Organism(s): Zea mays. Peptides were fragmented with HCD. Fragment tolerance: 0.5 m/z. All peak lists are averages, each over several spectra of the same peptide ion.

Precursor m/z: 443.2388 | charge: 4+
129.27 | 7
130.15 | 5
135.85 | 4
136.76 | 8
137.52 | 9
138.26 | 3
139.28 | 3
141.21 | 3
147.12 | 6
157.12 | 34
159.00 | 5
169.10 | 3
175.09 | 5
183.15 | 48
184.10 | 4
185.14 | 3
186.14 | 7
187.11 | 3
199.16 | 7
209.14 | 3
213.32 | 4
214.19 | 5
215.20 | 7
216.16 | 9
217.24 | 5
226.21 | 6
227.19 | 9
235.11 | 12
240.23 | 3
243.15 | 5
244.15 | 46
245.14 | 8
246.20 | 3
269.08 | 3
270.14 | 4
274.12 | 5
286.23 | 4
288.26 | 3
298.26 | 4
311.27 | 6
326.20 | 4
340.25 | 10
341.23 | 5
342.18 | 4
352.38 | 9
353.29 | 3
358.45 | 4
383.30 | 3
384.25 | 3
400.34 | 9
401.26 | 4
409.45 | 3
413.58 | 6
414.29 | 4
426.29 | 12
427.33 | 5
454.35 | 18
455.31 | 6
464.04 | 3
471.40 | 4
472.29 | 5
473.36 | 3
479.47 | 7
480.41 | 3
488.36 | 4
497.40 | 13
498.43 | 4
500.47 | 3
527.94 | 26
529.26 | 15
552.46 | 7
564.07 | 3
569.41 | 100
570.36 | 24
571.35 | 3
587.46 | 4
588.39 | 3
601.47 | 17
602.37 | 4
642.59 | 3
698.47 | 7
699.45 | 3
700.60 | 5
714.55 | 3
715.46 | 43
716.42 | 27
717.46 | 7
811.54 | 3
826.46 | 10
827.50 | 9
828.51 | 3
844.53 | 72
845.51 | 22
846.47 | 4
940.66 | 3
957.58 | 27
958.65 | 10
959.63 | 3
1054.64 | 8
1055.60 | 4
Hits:
#1 RSPLDFPIEWERPK - secure
Mods: none
Matched intensity: 52%
Order not shown by the fragments: R1-L4, R12-P13
Fragment matches: y1 = 147.12, a2 = 216.16, b2-17 or y2-17 = 227.19, y2 or b2 = 244.15, y8^3 = 352.38, y3-17 = 383.30, y3 = 400.34, a4 = 426.29, b4 = 454.35, b4 M+1 = 455.31, y8^2 = 527.94, y4 = 529.26, b5 = 569.41, b5 M+1 = 570.36, y9^2 = 601.47, y5 = 715.46, y6-18 = 826.46, y6 = 844.53, y6 M+1 = 845.51, y7 = 957.58, y7 M+1 = 958.65, y8 = 1054.64